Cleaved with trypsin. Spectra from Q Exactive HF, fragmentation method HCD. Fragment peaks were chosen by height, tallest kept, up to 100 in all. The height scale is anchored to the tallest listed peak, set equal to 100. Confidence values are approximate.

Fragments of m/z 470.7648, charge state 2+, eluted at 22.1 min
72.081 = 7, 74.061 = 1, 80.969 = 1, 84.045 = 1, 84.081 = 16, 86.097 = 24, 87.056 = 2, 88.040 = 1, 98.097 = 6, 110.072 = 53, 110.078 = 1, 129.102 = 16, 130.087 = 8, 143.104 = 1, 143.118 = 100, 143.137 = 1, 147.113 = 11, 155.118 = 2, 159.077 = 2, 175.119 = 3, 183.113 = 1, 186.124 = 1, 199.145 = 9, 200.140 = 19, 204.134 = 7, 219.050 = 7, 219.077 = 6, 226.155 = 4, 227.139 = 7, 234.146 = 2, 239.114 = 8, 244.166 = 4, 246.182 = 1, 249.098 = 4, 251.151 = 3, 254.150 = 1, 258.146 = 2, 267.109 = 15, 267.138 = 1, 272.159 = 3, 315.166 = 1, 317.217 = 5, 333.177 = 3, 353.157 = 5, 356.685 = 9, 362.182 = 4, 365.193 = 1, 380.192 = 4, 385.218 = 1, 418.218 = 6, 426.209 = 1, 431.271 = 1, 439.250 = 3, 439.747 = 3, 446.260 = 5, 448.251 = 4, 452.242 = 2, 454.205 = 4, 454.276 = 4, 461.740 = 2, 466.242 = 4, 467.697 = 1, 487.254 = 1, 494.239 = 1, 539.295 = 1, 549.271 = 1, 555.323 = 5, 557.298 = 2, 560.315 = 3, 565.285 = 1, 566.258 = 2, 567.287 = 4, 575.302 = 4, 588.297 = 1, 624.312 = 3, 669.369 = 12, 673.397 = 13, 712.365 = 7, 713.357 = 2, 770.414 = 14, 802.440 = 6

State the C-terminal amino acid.
Lysine (K)

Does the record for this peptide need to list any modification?
Yes; carbamidomethylation on the N-terminus.

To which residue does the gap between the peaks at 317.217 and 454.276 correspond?
The gap is 137.059, which matches histidine (H), residue mass 137.059.

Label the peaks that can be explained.
147.113 = y1 +K, 204.134 = y2 +G, 317.217 = y3 +L, 454.276 = y4 +H, 555.323 = y5 +T, 669.369 = y6 +N, 770.414 = y7 +T, 272.159 = b2 +(cam)-LT, 487.254 = b4 +NT, 624.312 = b5 +H, 129.102 = y1-18, 130.087 = y1-17, 186.124 = y2-18, 254.150 = b2-18, 143.118 = a1, 244.166 = a2, 239.114 = int(TH), 251.151 = int(HL), 353.157 = int(NTH), 454.205 = int(TNTH), 466.242 = int(NTHL), 74.061 = immonium T, 84.081 = immonium K-17, 86.097 = immonium L/I, 87.056 = immonium N, 110.072 = immonium H

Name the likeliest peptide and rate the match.
(cam)-LTNTHLGK
ID confidence: 90%

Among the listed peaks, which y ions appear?
y1, y2, y3, y4, y5, y6 and y7.

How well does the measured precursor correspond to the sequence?
The calculated value is m/z 470.7642, and the resulting error is +1.3 ppm.